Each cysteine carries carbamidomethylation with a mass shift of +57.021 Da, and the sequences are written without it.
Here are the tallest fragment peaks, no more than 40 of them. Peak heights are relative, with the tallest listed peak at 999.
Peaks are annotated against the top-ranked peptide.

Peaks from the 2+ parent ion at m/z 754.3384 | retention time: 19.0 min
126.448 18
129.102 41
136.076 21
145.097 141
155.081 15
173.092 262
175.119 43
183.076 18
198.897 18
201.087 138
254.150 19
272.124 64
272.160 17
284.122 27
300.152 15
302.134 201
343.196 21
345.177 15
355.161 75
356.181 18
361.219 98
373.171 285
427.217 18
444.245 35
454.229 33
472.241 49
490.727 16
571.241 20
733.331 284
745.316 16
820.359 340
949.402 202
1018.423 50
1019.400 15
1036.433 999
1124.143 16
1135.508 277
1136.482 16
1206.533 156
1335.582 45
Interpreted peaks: a2 (145.10) | b2-H2O (155.08) | b2 (173.09) | y1 (175.12) | internal AE-H2O (183.08) | internal AE (201.09) | internal AEA (272.12) | b3-H2O (284.12) | b3 (302.13) | a4 (345.18) | b4-H2O (355.16) | y3 (361.22) | b4 (373.17) | a5 (444.25) | b5-H2O (454.23) | b5 (472.24) | y6 (733.33) | y7 (820.36) | y8 (949.40) | y9-H2O (1018.42) | y9-NH3 (1019.40) | y9 (1036.43) | y10 (1135.51) | y11 (1206.53) | y12 (1335.58)
Likeliest peptide: TAEAVSESPCDSVR
Confidence: very high
Formula: C59H98N18O26S
Calculated monoisotopic mass: 1506.6620 Da
Mass error: +0.1 ppm
Intensity explained: 93%
Bond coverage: 9 of 13
Protein: Uncharacterized protein (SMACR_01548, A0A8S9A1K7)
Organism: Sordaria macrospora
Precursor neutral mass: 1506.662 Da
Specificity: one end was not made by the enzyme
Stretches of unproven order: T1-A2, P9-D11, S12-V13

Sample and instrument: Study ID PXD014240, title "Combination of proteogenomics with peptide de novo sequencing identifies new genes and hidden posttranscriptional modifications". This one is from Sordaria macrospora. Sample conditions: strain: R19027 (wild type); genotype: wild type; genome: PRJNA391581; material: mycelium; time: 7 days; medium: BMM liquid medium; method: trypsin digestion, pH 8. The digest was prepared with trypsin.